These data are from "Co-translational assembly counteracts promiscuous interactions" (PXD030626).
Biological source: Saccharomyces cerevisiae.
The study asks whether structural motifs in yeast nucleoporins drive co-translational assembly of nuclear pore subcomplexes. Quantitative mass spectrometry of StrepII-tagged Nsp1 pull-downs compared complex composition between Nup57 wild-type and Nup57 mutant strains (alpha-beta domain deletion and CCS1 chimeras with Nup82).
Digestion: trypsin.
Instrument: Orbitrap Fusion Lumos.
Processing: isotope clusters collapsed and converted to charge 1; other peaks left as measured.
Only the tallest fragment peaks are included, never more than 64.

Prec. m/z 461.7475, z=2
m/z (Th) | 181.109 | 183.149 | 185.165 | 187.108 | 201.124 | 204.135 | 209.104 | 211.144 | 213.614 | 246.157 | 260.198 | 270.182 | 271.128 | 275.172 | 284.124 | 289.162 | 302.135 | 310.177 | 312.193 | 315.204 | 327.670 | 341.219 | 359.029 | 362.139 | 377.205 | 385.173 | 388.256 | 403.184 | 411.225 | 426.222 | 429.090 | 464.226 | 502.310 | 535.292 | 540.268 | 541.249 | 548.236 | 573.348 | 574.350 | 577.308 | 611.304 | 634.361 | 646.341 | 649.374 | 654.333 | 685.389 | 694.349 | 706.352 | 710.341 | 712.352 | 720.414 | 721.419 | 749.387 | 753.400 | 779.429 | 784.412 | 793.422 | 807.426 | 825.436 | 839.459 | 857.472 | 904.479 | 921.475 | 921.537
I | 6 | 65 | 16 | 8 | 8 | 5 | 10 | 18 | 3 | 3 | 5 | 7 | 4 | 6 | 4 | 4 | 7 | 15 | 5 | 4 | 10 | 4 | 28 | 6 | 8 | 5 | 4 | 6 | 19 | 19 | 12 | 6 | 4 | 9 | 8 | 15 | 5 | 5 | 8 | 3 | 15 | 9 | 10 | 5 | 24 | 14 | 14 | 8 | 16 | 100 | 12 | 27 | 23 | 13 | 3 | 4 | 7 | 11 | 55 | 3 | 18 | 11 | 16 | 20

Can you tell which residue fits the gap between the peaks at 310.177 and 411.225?
gap=101.048; residue=threonine (T); residue mass=101.048

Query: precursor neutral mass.
Applying (m/z − 1.00728) × 2 yields 921.480 Da.

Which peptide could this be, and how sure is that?
PLTAETYK, high, 99%

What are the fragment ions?
y2: 310.177
y3: 411.225
y4: 540.268
y5: 611.304
y6: 712.352
y7: 825.436
b2: 211.144
b3: 312.193
y6-H2O: 694.349
y7-H2O: 807.426
a2: 183.149
int(TAE-H2O): 284.124
int(TAE): 302.135
int(TAET): 403.184